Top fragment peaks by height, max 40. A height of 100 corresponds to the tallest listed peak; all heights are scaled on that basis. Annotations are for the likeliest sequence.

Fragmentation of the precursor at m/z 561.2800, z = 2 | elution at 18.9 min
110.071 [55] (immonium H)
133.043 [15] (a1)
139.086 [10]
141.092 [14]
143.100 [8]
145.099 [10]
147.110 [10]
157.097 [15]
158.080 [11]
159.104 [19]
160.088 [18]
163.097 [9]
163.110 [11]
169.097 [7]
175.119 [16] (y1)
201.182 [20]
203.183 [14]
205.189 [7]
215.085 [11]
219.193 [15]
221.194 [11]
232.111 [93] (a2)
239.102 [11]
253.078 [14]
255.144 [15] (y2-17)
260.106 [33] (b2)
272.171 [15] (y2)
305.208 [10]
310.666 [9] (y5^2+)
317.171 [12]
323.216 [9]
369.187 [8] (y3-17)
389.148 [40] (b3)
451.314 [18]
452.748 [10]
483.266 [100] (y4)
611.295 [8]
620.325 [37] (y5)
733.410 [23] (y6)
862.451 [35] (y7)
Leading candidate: C(cam)VELHPNPR
Probability: 0.99
Elemental formula: C47H76N16O14S; Theoretical neutral mass: 1120.5448 Da; Error: +0.6 ppm; Share of listed intensity explained: 61%; Measured neutral mass: 1120.545 Da; Residues whose order the peaks leave open: C1-V2, P6-N7

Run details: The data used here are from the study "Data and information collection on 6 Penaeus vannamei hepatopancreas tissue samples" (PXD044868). The biological source of the sample is Penaeus vannamei. Experimental condition: material: hepatopancreas; treatment: white spot syndrome virus infection; time: 12 h post infection. Protease: trypsin. The peptides were measured on Q Exactive HF.